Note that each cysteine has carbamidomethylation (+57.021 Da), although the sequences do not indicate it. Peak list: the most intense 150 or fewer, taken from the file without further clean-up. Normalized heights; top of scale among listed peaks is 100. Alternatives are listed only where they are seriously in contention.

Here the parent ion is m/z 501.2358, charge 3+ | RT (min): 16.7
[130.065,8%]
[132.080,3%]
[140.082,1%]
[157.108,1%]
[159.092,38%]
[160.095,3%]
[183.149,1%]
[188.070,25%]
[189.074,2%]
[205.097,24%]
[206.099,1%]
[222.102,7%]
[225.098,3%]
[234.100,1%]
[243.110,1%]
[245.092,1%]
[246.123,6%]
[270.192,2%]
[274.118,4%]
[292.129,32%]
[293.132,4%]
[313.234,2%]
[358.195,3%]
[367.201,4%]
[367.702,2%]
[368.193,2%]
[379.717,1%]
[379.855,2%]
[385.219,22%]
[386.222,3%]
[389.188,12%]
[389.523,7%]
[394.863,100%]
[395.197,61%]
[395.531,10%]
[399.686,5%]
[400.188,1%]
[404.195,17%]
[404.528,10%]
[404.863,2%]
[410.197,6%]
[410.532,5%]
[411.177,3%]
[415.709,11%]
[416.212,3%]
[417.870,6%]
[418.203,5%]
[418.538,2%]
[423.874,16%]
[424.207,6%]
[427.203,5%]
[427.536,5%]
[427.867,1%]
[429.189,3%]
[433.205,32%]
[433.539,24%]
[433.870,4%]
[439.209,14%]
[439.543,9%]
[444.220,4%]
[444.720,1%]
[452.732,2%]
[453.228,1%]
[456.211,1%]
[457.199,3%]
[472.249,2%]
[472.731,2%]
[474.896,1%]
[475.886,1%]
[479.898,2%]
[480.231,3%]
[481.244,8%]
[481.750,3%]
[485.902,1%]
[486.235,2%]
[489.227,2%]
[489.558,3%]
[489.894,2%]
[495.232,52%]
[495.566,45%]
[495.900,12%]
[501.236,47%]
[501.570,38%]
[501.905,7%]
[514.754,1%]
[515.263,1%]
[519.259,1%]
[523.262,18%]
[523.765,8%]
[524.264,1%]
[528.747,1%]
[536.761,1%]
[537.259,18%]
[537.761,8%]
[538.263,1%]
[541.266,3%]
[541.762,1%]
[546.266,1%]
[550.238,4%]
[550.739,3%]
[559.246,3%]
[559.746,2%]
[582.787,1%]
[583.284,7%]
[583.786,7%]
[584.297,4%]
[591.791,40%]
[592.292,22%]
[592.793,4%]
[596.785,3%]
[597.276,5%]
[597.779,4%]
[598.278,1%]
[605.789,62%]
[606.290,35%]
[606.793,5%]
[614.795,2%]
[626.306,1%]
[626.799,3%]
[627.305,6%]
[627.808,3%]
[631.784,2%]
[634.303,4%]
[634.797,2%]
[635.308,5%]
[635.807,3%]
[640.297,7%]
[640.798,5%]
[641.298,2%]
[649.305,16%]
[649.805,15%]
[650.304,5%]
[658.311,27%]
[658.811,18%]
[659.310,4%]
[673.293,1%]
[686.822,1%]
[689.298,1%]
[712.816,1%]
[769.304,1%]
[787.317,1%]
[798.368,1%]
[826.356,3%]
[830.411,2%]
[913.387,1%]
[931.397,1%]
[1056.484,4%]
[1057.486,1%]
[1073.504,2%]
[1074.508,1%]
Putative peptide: RLDSSRDGWHSW
Chance of being right: 99%
PTMs: none | Bond coverage: 10 of 11 | Source protein: Hemopexin (Hpx, Q91X72) | Residues: 282-293 | Species: Mus musculus | Precursor neutral mass: 1500.686 Da | Residues the ladder does not order: S5-R6
Assigned peaks:
mz,ion
159.09,imm. W
160.10,imm. W 13C
205.10,y1
206.10,y1 13C
225.10,int(HS)
270.19,b2
274.12,y2-H2O
292.13,y2
293.13,y2 13C
358.20,b6 2+
368.19,b3-NH3
385.22,b3
386.22,b3 13C
411.18,y3-H2O
415.71,b7 2+
416.21,b7 2+ 13C
429.19,y3
444.22,b8 2+
444.72,b8 2+ 13C
472.25,b4
495.23,precursor-H2O 3+
495.57,precursor-H2O 3+ 13C
495.90,precursor-H2O 3+ 13C2
501.24,precursor 3+
501.57,precursor 3+ 13C
501.91,precursor 3+ 13C2
528.75,b9-NH3 2+
537.26,b9 2+
537.76,b9 2+ 13C
538.26,b9 2+ 13C2
550.24,y9-H2O 2+
550.74,y9-H2O 2+ 13C
559.25,y9 2+
559.75,y9 2+ 13C
596.79,b10-H2O 2+
597.28,b10-NH3 2+
597.78,b10-NH3 2+ 13C
598.28,b10-NH3 2+ 13C2
605.79,b10 2+
606.29,b10 2+ 13C
606.79,b10 2+ 13C2
640.30,b11-H2O 2+
640.80,b11-H2O 2+ 13C
641.30,b11-H2O 2+ 13C2
649.31,b11 2+
649.81,b11 2+ 13C
650.30,b11 2+ 13C2
673.29,y11 2+
769.30,y6-H2O
787.32,y6
830.41,b7
1056.48,b9-NH3
1057.49,b9-NH3 13C
1073.50,b9
1074.51,b9 13C

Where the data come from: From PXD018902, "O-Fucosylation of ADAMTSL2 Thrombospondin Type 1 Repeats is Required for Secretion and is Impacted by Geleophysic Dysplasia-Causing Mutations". Sample origin: Mus musculus. Sample conditions: strain: HEK293T (expression host); material: purified recombinant ADAMTSL2-Myc-6xHis protein. Peptides were generated by digestion with chymotrypsin. MS2 spectra: HCD, acquired on Q Exactive.